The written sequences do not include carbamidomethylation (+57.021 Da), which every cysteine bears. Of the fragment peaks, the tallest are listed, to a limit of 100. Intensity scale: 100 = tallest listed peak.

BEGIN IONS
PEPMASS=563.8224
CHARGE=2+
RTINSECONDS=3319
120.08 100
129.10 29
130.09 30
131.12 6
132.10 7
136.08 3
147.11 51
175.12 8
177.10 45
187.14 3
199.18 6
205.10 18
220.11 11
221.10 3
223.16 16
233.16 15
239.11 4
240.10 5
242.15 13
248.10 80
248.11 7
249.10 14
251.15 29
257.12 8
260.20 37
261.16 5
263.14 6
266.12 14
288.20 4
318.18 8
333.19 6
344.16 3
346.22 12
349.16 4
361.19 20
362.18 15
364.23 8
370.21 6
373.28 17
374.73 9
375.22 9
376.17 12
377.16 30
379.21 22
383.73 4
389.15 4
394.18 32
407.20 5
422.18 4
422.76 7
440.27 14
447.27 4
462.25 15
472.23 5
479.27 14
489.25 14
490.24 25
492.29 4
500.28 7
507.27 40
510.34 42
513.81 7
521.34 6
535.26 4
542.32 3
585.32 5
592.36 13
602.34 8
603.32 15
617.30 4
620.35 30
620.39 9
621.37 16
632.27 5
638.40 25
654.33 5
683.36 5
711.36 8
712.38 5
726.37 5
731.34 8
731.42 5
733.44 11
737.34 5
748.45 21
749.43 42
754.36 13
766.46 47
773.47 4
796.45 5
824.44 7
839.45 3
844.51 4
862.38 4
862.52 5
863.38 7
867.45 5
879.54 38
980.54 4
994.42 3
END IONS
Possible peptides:
- [Carbamyl]-GFLQQHILK (confident)
Molecular formula: C52H83N15O13
Monoisotopic mass: 1125.6295 Da
Bond coverage: 8 of 8
Source protein: E3 ubiquitin-protein ligase RNF213 (RNF213, Q63HN8)
Residues: 4614-4622
Precursor neutral mass: 1125.630 Da
Order not fixed by the main ion series: none
Assignments: 120.08 F immonium, 248.10 b2, 147.11 y1, 766.46 y6, 749.43 y6-17, 510.34 y4, 507.27 internal LQQH, 879.54 y7, 260.20 y2, 394.18 internal QQH, 130.09 y1-17, 129.10 y1-18, 251.15 internal HI, 638.40 y5, 379.21 internal QHI, 361.19 b3, 373.28 y3, 223.16 internal HI-28, 621.37 y5-17, 233.16 internal FL-28, 440.27 y7(2+), 266.12 internal QH, 754.36 b6, 242.15 internal LQ, 220.11 a2, 375.22 y6-17(2+), 257.12 internal QQ, 364.23 internal HIL, 513.81 y8(2+), 333.19 a3, 370.21 internal LQQ, 726.37 a6, 862.52 y7-17, 737.34 b6-17, 867.45 b7, 261.16 internal FL, 492.29 internal QHIL, 617.30 b5, 383.73 y6(2+), 980.54 b8, 839.45 a7

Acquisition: Material from Homo sapiens was analysed. Recorded for this sample: clinical group: histologically normal; time: adult; material: CD4+ T cells; extract: basic reversed-phase peptide fractionation; method: basic reversed-phase fractionation, LTQ Orbitrap Elite; fraction: 15. The enzyme used for digestion was trypsin. Precursor fragmentation: HCD.